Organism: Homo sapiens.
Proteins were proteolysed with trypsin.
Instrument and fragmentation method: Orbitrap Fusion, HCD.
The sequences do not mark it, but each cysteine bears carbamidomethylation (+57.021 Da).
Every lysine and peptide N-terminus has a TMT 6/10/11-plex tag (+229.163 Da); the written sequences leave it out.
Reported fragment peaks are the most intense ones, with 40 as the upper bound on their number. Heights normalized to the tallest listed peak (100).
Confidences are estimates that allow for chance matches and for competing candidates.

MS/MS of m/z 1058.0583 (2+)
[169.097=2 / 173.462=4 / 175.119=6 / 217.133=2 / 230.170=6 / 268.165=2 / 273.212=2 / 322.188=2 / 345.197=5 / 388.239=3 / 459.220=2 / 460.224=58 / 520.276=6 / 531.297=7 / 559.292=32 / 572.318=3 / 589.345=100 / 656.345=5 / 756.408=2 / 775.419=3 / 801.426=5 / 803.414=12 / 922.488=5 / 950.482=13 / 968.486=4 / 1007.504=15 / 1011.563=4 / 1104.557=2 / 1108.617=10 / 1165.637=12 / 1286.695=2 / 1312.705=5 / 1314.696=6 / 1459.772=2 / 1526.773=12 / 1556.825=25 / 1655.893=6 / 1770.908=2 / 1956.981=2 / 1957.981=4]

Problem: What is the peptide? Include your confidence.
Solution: DDVPFFGPPLPDPAVFR (0.99)

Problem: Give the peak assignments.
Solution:
169.10	internal PA
175.12	y1
230.17	intact tag
268.17	internal PAV
322.19	y2
345.20	b1
460.22	b2
520.28	internal PPLPD
531.30	a3
559.29	b3
572.32	y5-NH3
589.35	y5
656.35	b4
775.42	a5
801.43	y7
803.41	b5
922.49	a6
950.48	b6
1007.50	b7
1011.56	y9
1104.56	b8
1108.62	y10
1165.64	y11
1286.70	a10
1312.71	y12
1314.70	b10
1459.77	y13
1526.77	b12
1556.83	y14
1655.89	y15
1770.91	y16

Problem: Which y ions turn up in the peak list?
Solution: y1, y2, y5, y7, y9, y10, y11, y12, y13, y14, y15 and y16.

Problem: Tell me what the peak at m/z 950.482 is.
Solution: The peak at m/z 950.482 is b6: the first 6 residues (DDVPFF), charge 1+.